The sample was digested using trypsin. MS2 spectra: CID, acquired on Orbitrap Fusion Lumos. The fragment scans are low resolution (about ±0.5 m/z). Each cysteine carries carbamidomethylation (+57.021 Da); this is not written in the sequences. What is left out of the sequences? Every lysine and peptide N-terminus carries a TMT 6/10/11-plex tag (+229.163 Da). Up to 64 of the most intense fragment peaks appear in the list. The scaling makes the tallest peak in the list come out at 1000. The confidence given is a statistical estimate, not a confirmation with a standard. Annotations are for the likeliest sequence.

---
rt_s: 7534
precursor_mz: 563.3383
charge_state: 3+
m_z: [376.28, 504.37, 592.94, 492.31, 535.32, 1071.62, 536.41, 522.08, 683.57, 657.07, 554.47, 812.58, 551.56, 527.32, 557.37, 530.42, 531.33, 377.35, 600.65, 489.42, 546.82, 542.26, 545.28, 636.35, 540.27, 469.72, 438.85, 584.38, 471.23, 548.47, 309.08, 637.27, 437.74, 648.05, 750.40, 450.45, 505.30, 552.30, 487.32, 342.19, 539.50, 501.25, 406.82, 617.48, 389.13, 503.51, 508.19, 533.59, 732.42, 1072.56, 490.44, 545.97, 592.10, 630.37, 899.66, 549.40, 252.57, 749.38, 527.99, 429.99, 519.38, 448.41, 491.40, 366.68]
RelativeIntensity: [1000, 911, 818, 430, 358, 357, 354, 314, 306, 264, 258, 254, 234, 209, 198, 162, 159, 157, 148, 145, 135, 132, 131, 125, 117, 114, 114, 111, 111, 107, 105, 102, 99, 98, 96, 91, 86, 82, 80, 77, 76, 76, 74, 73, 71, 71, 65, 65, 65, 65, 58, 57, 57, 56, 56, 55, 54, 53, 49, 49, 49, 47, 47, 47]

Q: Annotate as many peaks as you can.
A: 376.28 = y1, 377.35 = y1 M+1, 406.82 = b5²⁺, 438.85 = y6²⁺, 450.45 = b6²⁺, 471.23 = b2, 487.32 = y2-NH3, 503.51 = y7²⁺, 504.37 = y2, 505.30 = y2 M+1, 527.32 = b8-H2O²⁺, 557.37 = prec-H2O³⁺, 584.38 = b3, 592.94 = b9²⁺, 617.48 = y3, 648.05 = b10-H2O²⁺, 657.07 = b10²⁺, 683.57 = b4, 732.42 = y4, 812.58 = b5, 899.66 = b6, 1071.62 = b8, 1072.56 = b8 M+1

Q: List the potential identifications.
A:
- IQLVESGDLQK (prob. 0.99)

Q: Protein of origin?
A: Fanconi anemia group I protein (FANCI, Q9NVI1), residues 73 to 83.

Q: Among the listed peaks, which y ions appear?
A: y1, y2, y3, y4, y6 and y7.

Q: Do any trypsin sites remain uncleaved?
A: None present.

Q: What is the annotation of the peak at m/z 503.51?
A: You are looking at y7²⁺ at m/z 503.51, which corresponds to the last 7 residues (ESGDLQK), charge 2+.